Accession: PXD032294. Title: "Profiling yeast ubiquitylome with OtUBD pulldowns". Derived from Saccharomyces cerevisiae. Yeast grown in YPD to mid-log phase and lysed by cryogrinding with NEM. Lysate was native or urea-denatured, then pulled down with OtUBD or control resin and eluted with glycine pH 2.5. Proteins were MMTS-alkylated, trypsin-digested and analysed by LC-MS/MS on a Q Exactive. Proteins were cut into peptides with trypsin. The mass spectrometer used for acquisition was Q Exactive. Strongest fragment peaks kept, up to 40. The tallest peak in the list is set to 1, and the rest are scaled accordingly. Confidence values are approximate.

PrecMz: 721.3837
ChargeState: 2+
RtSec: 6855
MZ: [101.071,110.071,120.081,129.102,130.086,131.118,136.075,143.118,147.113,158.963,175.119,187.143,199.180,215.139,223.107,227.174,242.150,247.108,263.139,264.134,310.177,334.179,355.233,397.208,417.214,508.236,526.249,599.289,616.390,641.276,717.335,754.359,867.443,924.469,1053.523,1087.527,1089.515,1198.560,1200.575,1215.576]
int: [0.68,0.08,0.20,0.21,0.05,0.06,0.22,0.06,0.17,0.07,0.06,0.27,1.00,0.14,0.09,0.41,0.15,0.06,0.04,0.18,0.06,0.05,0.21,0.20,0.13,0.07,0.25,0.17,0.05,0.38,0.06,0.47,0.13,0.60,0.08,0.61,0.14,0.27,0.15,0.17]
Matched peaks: a2 = 199.18, Q immonium = 101.07, y9 = 1087.53, y8 = 924.47, y6 = 754.36, b2 = 227.17, y5 = 641.28, y10-NH3 = 1198.56, y4 = 526.25, Y immonium = 136.08, b3 = 355.23, y1-H2O = 129.10, y3 = 397.21, y10-H2O^2+ = 599.29, y10 = 1215.58, y1 = 147.11, int LQ = 242.15, y7 = 867.44, y4-H2O = 508.24, y2 = 310.18, y1-NH3 = 130.09
Shortlist:
  LLQYGLIDESYK, probability 0.99
Mods: none | Molecular formula: C67H104N14O21 | Mass error: +1.9 ppm | Protein match: DNA-directed RNA polymerase I subunit RPA190 (RPA190, P10964) | Position in protein: 124-135 | Species: Saccharomyces cerevisiae | Measured neutral mass: 1440.753 Da | Stretches of unproven order: none